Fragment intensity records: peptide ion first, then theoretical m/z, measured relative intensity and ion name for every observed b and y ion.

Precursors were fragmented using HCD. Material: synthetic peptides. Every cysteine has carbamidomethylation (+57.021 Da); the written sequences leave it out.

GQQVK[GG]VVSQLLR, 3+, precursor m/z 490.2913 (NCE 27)
175.1190,8 = y1|186.0873,26 = b2|265.1765,1 = y4^2
288.2030,9 = y2|308.6925,6 = y5^2|314.1459,16 = b3
328.1797,2 = b5^2|358.2267,2 = y6^2|377.7140,3 = b6^2
401.2871,13 = y3|413.2143,9 = b4|528.8298,21 = y8^2
529.3456,29 = y4|578.3641,14 = y9^2|616.3777,100 = y5
642.3933,6 = y10^2|655.3522,12 = b5|715.4461,49 = y6
754.4206,22 = b6|814.5145,20 = y7|853.4890,3 = b7
1056.6523,3 = y8

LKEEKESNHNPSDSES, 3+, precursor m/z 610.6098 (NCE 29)
106.0499,75 = y1|235.0925,7 = y2|242.1863,15 = b2
371.2289,6 = b3|548.2751,7 = b9^2|605.2966,43 = b10^2
621.2362,10 = y6|653.8229,7 = b11^2|697.3389,16 = b12^2
754.8524,82 = b13^2|794.8215,15 = y14^2|798.3685,100 = b14^2
858.8690,6 = y15^2|862.8897,93 = b15^2|1095.5430,5 = b9
1209.5858,12 = b10

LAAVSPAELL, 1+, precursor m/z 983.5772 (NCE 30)
132.1019,6 = y1|185.1284,13 = b2|245.1860,4 = y2
256.1656,31 = b3|355.2340,9 = b4|374.2286,6 = y3
442.2660,17 = b5|445.2657,2 = y4|539.3188,5 = b6
542.3184,100 = y5|610.3559,4 = b7|629.3505,25 = y6
739.3985,14 = b8|852.4825,7 = b9

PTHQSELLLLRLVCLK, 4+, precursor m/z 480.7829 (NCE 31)
147.1128,25 = y1|168.5870,3 = b3^2|232.6162,20 = b4^2
260.1969,12 = y2|276.1323,20 = b5^2|336.1666,14 = b3
340.6536,32 = b6^2|394.7442,4 = y6^2|397.1956,11 = b7^2
420.2275,6 = y3|451.2862,21 = y7^2|507.8282,91 = y8^2
564.3703,100 = y9^2|574.6747,13 = y14^3|608.3572,22 = y15^3
620.9123,59 = y10^2|680.2998,24 = b6|685.4336,23 = y11^2
701.4142,12 = b12^2|728.9496,27 = y12^2|792.9789,16 = y13^2
793.3839,14 = b7|1014.6492,11 = y8

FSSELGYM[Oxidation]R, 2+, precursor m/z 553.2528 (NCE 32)
175.1190,19 = y1|235.1077,31 = b2|322.1544,6 = y2
328.1653,7 = y5^2|451.1823,7 = b4|485.2177,10 = y3
542.2391,100 = y4|655.3232,62 = y5|784.3658,23 = y6
871.3978,58 = y7|958.4299,35 = y8

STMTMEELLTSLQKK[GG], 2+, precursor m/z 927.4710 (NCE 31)
189.0870,12 = b2|261.1557,34 = y1|389.2507,56 = y2
421.1751,33 = b4|517.3093,21 = y3|552.2156,12 = b5
630.3933,16 = y4|681.2582,11 = b6|717.4254,61 = y5
810.3008,17 = b7|818.4730,100 = y6|923.3849,13 = b8
931.5571,68 = y7|1044.6411,45 = y8|1173.6837,48 = y9
1302.7263,51 = y10|1433.7668,23 = y11|1534.8146,15 = y12

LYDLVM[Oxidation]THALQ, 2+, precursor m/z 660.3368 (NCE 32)
147.0764,85 = y1|260.1605,13 = y2|277.1547,31 = b2
392.1816,100 = b3|468.2565,25 = y4|505.2657,7 = b4
569.3042,19 = y5|716.3396,47 = y6|815.4080,41 = y7
928.4921,25 = y8|1043.5190,53 = y9|1060.5132,13 = b9
1206.5823,10 = y10